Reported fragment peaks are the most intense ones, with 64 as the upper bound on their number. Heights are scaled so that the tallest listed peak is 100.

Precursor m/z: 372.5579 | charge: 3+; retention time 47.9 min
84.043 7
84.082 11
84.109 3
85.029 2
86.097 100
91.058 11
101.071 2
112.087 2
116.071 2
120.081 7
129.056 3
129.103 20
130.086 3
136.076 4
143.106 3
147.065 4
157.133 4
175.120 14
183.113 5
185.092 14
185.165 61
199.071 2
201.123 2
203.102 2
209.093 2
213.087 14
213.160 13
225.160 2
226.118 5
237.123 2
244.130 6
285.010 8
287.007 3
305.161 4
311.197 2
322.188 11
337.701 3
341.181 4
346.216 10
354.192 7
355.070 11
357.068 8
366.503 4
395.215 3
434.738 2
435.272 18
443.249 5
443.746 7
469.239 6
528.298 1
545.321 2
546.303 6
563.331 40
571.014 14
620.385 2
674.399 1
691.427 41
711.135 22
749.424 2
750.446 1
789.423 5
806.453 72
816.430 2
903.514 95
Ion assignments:
mz,ion
84.04,Q-NH3 immonium
84.08,K-NH3 immonium
86.10,L/I immonium
101.07,Q immonium
112.09,R-NH3 immonium
120.08,F immonium
175.12,y1
185.09,int PD-CO
185.17,a2
213.09,int PD
213.16,b2
244.13,int DK
305.16,y2-NH3
322.19,y2
337.70,y5-NH3 2+
341.18,int PDK
346.22,y5 2+
395.22,y6-NH3 2+
435.27,y3
443.25,y7-H2O 2+
443.75,y7-NH3 2+
469.24,int PDKQ
545.32,y4-H2O
546.30,y4-NH3
563.33,y4
674.40,y5-NH3
691.43,y5
789.42,y6-NH3
806.45,y6
903.51,y7
ID: IVPDKQIFR
Assignment confidence: high
Mods: none
Explained intensity: 78%
Backbone bonds with an ion: 7 of 8
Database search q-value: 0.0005
Source protein: DNA polymerase alpha catalytic subunit (POLA1, P09884)
Protein positions: 802-810
Precursor neutral mass: 1114.652 Da

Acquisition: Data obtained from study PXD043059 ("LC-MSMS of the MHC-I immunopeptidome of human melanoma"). Material from Homo sapiens was analysed. Sample conditions: extract: MHC class I immunoprecipitated peptides. There was no protease digestion in this experiment. These spectra were measured on orbitrap.